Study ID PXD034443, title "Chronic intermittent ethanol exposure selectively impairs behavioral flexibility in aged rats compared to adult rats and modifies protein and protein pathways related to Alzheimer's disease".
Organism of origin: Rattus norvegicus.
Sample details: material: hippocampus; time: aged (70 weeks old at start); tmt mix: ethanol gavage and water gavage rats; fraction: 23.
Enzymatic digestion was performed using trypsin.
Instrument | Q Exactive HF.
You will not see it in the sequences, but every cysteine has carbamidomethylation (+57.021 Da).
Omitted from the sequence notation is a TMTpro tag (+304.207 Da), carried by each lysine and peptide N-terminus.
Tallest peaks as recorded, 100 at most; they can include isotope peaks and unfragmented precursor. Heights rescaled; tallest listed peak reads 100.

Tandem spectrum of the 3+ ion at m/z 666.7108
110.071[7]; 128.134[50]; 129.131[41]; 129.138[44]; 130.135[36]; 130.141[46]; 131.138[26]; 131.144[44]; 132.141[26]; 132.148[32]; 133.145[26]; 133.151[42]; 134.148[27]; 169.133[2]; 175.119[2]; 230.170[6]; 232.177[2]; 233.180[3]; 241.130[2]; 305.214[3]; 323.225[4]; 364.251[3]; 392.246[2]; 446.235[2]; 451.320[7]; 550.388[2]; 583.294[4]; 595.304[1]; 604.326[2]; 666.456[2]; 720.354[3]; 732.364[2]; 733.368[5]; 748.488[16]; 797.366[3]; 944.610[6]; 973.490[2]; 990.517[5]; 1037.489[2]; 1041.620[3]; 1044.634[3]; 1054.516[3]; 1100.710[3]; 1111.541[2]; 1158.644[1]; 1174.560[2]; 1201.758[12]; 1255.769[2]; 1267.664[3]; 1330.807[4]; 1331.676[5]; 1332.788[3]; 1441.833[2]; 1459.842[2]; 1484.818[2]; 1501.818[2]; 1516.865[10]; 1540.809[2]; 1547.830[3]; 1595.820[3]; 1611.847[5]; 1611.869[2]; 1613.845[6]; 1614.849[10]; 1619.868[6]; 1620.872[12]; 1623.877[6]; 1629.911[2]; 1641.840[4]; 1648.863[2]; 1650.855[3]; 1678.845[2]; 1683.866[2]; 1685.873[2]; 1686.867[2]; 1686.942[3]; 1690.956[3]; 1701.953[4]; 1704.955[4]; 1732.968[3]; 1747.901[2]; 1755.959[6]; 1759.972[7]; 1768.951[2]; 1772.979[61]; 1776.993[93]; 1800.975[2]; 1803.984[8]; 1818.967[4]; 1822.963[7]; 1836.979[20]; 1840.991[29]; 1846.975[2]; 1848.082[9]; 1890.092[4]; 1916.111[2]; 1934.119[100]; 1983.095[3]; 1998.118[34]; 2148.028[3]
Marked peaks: [(451.320, "y1"), (550.388, "y2"), (748.488, "y4"), (944.610, "y6"), (1100.710, "y7"), (1201.758, "y8"), (1330.807, "y9"), (1459.842, "y10"), (392.246, "b1"), (797.366, "b4"), (1054.516, "b6"), (1441.833, "y10-18"), (604.326, "b3-64"), (733.368, "b4-64"), (990.517, "b6-64"), (1037.489, "b6-17"), (364.251, "a1"), (1998.118, "p"), (305.214, "intact tag"), (128.134, "reporter ion"), (129.131, "reporter ion"), (129.138, "reporter ion"), (130.135, "reporter ion"), (130.141, "reporter ion"), (131.138, "reporter ion"), (131.144, "reporter ion"), (132.141, "reporter ion"), (132.148, "reporter ion"), (133.145, "reporter ion"), (133.151, "reporter ion"), (134.148, "reporter ion")]
Candidates:
1. SM[Oxidation]EETRPVPTVK	90%
Monoisotopic mass: 1997.1113 Da; Mass error: -0.3 ppm; Matched intensity: 51%; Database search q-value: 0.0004; Residues the ladder does not order: P7-V8, P9-T10